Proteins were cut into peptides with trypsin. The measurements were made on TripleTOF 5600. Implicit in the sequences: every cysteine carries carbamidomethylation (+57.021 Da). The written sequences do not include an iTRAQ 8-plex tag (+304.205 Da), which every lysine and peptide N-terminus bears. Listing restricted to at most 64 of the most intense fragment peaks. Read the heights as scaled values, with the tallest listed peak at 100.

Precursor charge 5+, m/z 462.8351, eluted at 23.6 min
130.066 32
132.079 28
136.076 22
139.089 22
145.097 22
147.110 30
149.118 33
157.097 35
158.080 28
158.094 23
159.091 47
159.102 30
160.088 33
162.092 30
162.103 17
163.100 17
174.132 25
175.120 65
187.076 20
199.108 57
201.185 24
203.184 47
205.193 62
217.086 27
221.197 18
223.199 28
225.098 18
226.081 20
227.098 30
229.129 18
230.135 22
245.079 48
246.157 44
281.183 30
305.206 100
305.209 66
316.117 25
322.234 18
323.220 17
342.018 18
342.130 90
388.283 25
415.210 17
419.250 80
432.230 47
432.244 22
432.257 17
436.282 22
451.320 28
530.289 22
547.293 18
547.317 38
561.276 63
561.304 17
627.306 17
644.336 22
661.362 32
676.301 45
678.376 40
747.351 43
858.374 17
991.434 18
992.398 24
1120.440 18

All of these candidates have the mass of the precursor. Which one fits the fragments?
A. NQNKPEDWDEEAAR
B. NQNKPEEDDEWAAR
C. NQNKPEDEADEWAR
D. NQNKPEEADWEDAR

(C)

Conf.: 98%
Interpreted peaks: 175.12 is y1; 246.16 is y2; 432.23 is y3; 561.28 is y4; 676.30 is y5; 747.35 is y6; 1120.44 is y9; 419.25 is b1; 547.32 is b2; 661.36 is b3; 158.09 is y1-NH3; 229.13 is y2-NH3; 415.21 is y3-NH3; 858.37 is y7-H2O; 530.29 is b2-NH3; 644.34 is b3-NH3; 342.13 is int(PED); 159.09 is W immonium